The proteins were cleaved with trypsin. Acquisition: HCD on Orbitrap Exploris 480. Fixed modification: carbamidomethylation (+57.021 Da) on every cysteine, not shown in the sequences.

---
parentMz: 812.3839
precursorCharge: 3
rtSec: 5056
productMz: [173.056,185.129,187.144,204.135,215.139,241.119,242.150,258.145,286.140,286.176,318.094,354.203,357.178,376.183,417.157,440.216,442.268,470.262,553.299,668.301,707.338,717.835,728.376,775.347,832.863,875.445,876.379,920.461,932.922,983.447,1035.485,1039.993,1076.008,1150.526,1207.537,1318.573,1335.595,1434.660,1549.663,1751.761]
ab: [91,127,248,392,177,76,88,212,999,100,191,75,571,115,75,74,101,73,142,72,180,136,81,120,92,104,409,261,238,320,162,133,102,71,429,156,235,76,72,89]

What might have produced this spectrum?
DGLALTLSN(deam)DVQGDDGRPAYGDGK
P(correct): 99%
Alternative assignments: nothing close

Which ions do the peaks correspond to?
y2 +GK (204.14), y4 +GD (376.18), y7 +PAY (707.34), y9 +GR (920.46), y10 +D (1035.49), y12 +GD (1207.54), y13 +Q (1335.60), y13^2+ (668.30), y14 +V (1434.66), y14^2+ (717.84), y15^2+ +D (775.35), y16^2+ +N(deam) (832.86), y17 +S (1751.76), y17^2+ (876.38), y18^2+ +L (932.92), y19^2+ +T (983.45), y20^2+ +L (1039.99), b2 +DG (173.06), b3 +L (286.14), b4 +A (357.18), b5 +L (470.26), y13-NH3 (1318.57), b6-H2O (553.30), a3 (258.15), a5 (442.27), int. LA (185.13), int. LT-CO (187.14), int. LT (215.14), int. GLA (242.15), int. ALT (286.18), int. SN(deam)D (318.09)

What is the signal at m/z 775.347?
m/z 775.347 is labelled y15^2+, which refers to the last 15 residues (DVQGDDGRPAYGDGK), charge 2+.

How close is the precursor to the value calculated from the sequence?
Calc. m/z 812.3822, error +2.1 ppm.